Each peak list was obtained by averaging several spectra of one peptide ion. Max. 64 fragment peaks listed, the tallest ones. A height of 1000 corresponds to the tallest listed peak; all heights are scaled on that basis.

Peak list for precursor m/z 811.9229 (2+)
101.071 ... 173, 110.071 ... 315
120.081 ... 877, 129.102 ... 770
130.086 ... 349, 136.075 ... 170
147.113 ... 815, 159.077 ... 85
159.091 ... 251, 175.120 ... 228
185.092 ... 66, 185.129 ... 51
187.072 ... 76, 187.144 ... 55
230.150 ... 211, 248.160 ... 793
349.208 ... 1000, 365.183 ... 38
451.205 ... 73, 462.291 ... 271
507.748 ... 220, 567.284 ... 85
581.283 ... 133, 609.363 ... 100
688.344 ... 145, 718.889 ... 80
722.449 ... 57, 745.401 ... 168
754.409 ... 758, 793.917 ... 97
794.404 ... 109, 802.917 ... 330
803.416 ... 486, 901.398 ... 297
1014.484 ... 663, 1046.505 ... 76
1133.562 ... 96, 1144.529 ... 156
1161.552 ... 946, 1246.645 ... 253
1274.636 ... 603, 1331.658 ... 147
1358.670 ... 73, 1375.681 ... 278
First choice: N(+0.98)ASVNREELFITTK
Assignment confidence: confident, 99%
Elemental formula: C70H115N19O25; Matched intensity: 86%; Cleavages seen: 8 of 13; Source protein: Methylglyoxal reductase DkgA (dkgA, Q46857); Residues: 63-76; Species: Escherichia coli
Peaks accounted for:
120.081  imm F
129.102  y1-H2O
130.086  y1-NH3
147.113  y1
159.077  a2
187.072  b2
230.150  y2-H2O
248.160  y2
349.208  y3
451.205  b8^2
462.291  y4
507.748  b9^2
581.283  b10^2
609.363  y5
688.344  b12^2
718.889  y12^2
722.449  y6
745.401  y13-H2O^2
754.409  y13^2
802.917  parent-H2O^2
803.416  parent-NH3^2
901.398  b8
1014.484  b9
1133.562  a10
1144.529  b10-NH3
1161.552  b10
1246.645  a11
1274.636  b11
1358.670  b12-NH3
1375.681  b12

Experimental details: The sample derives from Escherichia coli. Fragmentation: HCD.